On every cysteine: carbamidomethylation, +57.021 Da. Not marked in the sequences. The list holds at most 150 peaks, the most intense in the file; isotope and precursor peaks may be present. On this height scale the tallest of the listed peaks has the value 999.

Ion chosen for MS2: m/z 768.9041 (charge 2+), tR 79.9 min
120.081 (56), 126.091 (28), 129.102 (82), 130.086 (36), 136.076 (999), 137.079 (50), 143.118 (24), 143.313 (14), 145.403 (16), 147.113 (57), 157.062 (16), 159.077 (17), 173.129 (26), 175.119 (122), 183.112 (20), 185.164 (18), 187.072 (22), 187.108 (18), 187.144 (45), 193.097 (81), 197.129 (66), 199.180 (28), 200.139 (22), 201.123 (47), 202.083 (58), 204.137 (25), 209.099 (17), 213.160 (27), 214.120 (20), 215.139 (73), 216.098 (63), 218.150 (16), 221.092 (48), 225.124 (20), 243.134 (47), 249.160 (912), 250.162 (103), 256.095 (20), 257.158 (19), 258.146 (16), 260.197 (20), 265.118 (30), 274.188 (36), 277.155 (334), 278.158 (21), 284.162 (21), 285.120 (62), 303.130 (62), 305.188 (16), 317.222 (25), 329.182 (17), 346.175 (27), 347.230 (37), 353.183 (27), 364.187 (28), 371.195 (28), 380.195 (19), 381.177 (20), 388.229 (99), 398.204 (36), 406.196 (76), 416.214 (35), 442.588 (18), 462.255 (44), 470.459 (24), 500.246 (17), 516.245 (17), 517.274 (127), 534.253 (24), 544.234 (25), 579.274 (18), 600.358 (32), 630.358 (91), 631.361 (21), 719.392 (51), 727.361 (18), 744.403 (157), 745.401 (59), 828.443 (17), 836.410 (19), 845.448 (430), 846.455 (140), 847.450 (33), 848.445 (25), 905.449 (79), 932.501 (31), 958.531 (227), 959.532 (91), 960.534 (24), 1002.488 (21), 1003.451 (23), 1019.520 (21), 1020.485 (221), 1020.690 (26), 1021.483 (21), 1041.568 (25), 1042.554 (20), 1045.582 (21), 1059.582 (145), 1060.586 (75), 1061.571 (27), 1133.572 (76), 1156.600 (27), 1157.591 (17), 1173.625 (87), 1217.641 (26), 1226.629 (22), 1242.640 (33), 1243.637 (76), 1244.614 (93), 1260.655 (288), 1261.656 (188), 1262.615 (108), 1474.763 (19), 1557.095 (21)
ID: YLSNTLTNIENVR 99%
Theoretical neutral mass: 1535.7944 Da; Share of listed intensity explained: 72%; Bonds covered: 11 of 12; Order taken from the database: Y1-L2
Peak identities: 175.119 y1, 274.188 y2, 388.229 y3, 517.274 y4, 630.358 y5, 744.403 y6, 845.448 y7, 958.531 y8, 1059.582 y9, 1173.625 y10, 1260.655 y11, 277.155 b2, 364.187 b3, 579.274 b5, 257.158 y2-NH3, 500.246 y4-NH3, 1041.568 y9-H2O, 1042.554 y9-NH3, 1156.600 y10-NH3, 1242.640 y11-H2O, 1243.637 y11-NH3, 346.175 b3-H2O, 249.160 a2, 173.129 internal LS-CO, 183.112 internal LS-H2O, 187.144 internal TL-CO, 197.129 internal TL-H2O, 201.123 internal LS, 202.083 internal SN, 214.120 internal NV, 215.139 internal TL, 216.098 internal NT, 225.124 internal IE-H2O, 243.134 internal IE, 285.120 internal SNT-H2O, 303.130 internal SNT, 329.182 internal NTL, 416.214 internal LSNT, 136.076 Y immonium, 137.079 Y immonium isotope, 250.162 a2 isotope, 278.158 b2 isotope, 631.361 y5 isotope, 745.401 y6 isotope, 846.455 y7 isotope, 959.532 y8 isotope, 960.534 y8 2nd isotope, 1060.586 y9 isotope, 1261.656 y11 isotope

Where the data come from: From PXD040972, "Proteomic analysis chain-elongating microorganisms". Experimental condition: organism: Clostridium kluyveri-dominated enrichment culture; material: cell pellet; medium: mineral medium. Digestion: trypsin. Instrument: Q Exactive (fragmentation by HCD).